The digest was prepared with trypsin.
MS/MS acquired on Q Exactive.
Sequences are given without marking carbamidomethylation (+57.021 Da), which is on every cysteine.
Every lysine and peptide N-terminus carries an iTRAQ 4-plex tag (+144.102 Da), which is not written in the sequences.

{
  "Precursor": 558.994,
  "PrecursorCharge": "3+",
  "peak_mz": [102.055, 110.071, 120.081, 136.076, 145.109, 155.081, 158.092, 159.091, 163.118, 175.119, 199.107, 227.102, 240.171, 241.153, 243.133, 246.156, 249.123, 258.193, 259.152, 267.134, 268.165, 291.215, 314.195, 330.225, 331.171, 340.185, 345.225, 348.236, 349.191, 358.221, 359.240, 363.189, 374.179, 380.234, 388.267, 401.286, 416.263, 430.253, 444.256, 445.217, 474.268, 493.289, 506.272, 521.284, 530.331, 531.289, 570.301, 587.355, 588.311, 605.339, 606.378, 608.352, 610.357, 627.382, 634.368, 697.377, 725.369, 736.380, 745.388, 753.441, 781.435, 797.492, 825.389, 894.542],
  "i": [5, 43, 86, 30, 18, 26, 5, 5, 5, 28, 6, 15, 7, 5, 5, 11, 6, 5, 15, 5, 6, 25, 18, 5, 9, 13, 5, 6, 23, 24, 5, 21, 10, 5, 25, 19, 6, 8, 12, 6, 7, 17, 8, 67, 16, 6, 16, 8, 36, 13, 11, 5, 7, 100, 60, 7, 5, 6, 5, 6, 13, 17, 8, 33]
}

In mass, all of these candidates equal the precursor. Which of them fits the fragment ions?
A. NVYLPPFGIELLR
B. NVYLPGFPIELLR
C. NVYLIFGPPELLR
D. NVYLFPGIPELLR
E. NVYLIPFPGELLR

Candidate D: NVYLFPGIPELLR. b and y ions with a match: 7 for A, 7 for B, 9 for C, 12 for D and 8 for E.

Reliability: very high
What each peak is: 102.055 is immonium E | 120.081 is immonium F | 136.076 is immonium Y | 145.109 is tag ion | 155.081 is int. PG | 158.092 is y1-NH3 | 175.119 is y1 | 199.107 is int. PE-CO | 227.102 is int. PE | 243.133 is int. EL | 259.152 is b1 | 268.165 is int. PGI | 314.195 is y5(2+) | 330.225 is a2 | 340.185 is int. IPE | 358.221 is b2 | 401.286 is y3 | 493.289 is a3 | 521.284 is b3 | 530.331 is y4 | 610.357 is y5-NH3 | 627.382 is y5 | 634.368 is b4 | 753.441 is a5 | 781.435 is b5 | 797.492 is y7 | 894.542 is y8